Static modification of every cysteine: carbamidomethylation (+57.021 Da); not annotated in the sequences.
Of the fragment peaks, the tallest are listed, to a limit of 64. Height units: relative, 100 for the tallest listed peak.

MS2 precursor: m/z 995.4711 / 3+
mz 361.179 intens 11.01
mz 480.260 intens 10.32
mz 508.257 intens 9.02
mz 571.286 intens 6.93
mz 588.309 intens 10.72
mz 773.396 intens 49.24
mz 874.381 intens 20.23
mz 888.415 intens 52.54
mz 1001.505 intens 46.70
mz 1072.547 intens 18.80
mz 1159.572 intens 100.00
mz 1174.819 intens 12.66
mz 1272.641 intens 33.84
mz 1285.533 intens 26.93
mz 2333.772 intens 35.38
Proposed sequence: GFGFVTMSDVDELNEAISALDGQNLEGR
Confidence in the match: 90%
Modifications: none; Molecular formula: C127H198N34O47S; Calculated mass: 2983.3869 Da; Mass error: +1.5 ppm; Matched intensity: 85%; Stretches of unproven order: G1-V5, T6-E12, L13-A16, G22-Q23, N24-L25, E26-R28
Matched peaks: [(361.179, "y3"), (588.309, "y5"), (773.396, "y7"), (888.415, "y8"), (1001.505, "y9"), (1072.547, "y10"), (1159.572, "y11"), (1272.641, "y12"), (508.257, "b5"), (1285.533, "b12"), (571.286, "y5-17"), (480.260, "a5")]

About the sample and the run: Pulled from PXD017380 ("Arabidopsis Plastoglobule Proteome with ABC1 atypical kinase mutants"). Material from Arabidopsis thaliana was analysed. Sample details: strain: Col-0; time: 2.5 weeks growth; medium: soil, 16 hour photoperiod. The digesting enzyme was trypsin. Recorded on Q Exactive.